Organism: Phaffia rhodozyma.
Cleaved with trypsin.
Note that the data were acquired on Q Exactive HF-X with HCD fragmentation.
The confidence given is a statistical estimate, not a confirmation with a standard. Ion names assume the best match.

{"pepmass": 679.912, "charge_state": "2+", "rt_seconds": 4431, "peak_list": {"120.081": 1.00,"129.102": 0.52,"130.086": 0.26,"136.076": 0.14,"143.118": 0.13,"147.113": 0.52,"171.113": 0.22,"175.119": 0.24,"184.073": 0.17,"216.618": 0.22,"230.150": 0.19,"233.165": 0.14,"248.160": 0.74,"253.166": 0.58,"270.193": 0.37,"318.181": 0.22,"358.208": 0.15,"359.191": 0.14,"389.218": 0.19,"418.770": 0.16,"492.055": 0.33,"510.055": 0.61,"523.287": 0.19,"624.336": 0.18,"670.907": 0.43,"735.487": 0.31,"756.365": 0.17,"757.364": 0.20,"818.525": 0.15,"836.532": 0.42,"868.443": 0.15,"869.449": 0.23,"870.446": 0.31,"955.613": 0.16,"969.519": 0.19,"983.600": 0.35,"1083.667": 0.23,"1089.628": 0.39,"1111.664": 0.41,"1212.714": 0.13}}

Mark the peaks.
immonium F 120.08
y(1)-H2O 129.10
y(1)-NH3 130.09
y(1) 147.11
y(2)-H2O 230.15
y(2) 248.16
b(2)-NH3 253.17
b(2) 270.19
y(3)-H2O 358.21
y(3)-NH3 359.19
b(8)^2 418.77
y(4) 523.29
y(5) 624.34
precursor-H2O^2 670.91
b(7) 735.49
b(8)-H2O 818.53
b(8) 836.53
a(9) 955.61
b(9) 983.60
a(10) 1083.67
y(10) 1089.63
b(10) 1111.66
b(11) 1212.71

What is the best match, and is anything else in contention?
LRPAALLTFQTK 0.99

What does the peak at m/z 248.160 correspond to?
The peak at m/z 248.160 is y(2): the last 2 residues (TK), charge 1+.

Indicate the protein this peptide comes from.
Rna splicing factor prp9 (A0A0F7SVR2), residues 320 to 331.

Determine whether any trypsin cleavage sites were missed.
Zero.

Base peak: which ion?
You are looking at immonium F at m/z 120.081, which corresponds to the immonium ion of phenylalanine.